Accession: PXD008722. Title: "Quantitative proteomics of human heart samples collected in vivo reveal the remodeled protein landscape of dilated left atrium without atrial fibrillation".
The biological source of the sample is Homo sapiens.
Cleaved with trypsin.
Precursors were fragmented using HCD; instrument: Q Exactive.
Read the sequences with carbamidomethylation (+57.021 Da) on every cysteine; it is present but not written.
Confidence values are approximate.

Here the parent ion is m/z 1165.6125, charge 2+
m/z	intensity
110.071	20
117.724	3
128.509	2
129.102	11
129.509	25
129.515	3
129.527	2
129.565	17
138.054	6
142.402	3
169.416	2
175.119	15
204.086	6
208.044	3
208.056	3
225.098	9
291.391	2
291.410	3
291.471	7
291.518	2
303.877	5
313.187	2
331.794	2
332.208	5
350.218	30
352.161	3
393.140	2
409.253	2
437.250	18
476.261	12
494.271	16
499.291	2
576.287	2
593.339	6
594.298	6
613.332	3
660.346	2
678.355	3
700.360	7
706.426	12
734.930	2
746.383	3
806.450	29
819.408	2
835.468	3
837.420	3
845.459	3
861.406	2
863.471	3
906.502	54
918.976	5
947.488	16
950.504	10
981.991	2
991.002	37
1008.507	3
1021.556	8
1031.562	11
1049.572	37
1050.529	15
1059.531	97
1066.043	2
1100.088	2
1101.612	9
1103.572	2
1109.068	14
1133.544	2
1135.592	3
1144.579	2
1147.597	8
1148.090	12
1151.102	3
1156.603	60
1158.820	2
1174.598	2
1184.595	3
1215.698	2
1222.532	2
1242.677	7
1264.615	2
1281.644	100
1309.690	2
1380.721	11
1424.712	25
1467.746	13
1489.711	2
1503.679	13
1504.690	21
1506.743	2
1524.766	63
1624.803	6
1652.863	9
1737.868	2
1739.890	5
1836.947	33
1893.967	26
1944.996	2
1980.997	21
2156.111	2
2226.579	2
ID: LVHSGPSKGSVPYDAELSFALR [99%]
Explained intensity: 78%
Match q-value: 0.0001
Protein match: Alpha-1-syntrophin (SNTA1, Q13424)
Position in protein: 348-369
Order not shown by the fragments: S18-L21
Annotated peaks: y(1) at 175.119; y(5) at 593.339; y(6) at 706.426; y(7) at 835.468; y(8) at 906.502; y(10) at 1184.595; y(11) at 1281.644; y(12) at 1380.721; y(13) at 1467.746; y(14) at 1524.766; y(15) at 1652.863; y(16) at 1739.890; y(17) at 1836.947; y(17)^2+ at 918.976; y(18) at 1893.967; y(18)^2+ at 947.488; y(19) at 1980.997; y(19)^2+ at 991.002; y(20)^2+ at 1059.531; y(21)^2+ at 1109.068; b(3) at 350.218; b(4) at 437.250; b(5) at 494.271; b(7) at 678.355; b(8) at 806.450; b(9) at 863.471; b(10) at 950.504; b(11) at 1049.572; b(13) at 1309.690; b(14) at 1424.712; b(16) at 1624.803; b(17) at 1737.868; b(21) at 2156.111; y(11)-17 at 1264.615; y(14)-18 at 1506.743; y(19)-18^2+ at 981.991; y(20)-18^2+ at 1050.529; b(3)-18 at 332.208; b(5)-18 at 476.261; b(7)-18 at 660.346; b(9)-18 at 845.459; b(11)-18 at 1031.562; a(4) at 409.253; parent-18^2+ at 1156.603; int HS at 225.098; int PSK at 313.187; immonium H at 110.071